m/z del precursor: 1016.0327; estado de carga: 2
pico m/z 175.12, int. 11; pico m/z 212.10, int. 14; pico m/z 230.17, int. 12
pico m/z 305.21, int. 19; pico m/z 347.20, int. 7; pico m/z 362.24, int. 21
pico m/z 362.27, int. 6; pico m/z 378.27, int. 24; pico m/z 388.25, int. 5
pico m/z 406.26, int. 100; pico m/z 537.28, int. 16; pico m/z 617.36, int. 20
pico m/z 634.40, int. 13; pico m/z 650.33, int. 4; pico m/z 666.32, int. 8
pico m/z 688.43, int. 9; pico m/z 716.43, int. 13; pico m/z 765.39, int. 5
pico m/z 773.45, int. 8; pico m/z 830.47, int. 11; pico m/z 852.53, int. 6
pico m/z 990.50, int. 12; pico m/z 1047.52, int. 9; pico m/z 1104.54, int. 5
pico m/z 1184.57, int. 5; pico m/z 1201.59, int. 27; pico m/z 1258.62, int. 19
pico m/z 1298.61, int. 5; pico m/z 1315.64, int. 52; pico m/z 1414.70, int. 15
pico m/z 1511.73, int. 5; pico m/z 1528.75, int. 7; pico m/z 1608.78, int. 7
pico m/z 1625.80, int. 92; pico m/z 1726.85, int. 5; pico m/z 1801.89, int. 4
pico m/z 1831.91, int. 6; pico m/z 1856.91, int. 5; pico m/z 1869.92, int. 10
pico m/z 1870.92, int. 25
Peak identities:
175.12,y1
347.20,y3
537.28,y4
666.32,y5
765.39,y6
990.50,y8
1047.52,y9
1104.54,y10
1201.59,y11
1258.62,y12
1315.64,y13
1414.70,y14
1528.75,y15
1625.80,y16
406.26,b1
617.36,b3
716.43,b4
773.45,b5
830.47,b6
1184.57,y11-NH3
1298.61,y13-NH3
1511.73,y15-NH3
1608.78,y16-NH3
378.27,a1
688.43,a4
212.10,int(PN)
305.21,intact tag
Ranked matches:
#1 [TMTpro]-TPNVGGPGGPQVEW[Trp->Kynurenin]TAR, probability 0.90
Chemical formula: C82[13C]7H140N24[15N]2O28
Precursor error: +0.1 ppm
Intensity explained: 81%
Cleavages seen: 14 of 16
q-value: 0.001
Organism: Mus musculus
Neutral mass: 2030.051 Da

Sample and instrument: Organism: Mus musculus. Sample conditions: strain: C57BL/6J; genotype: wild type; mixed in run: ages 6, 15, 24 and 30 months. For digestion, trypsin was used. What were the spectra measured on? Orbitrap Fusion Lumos.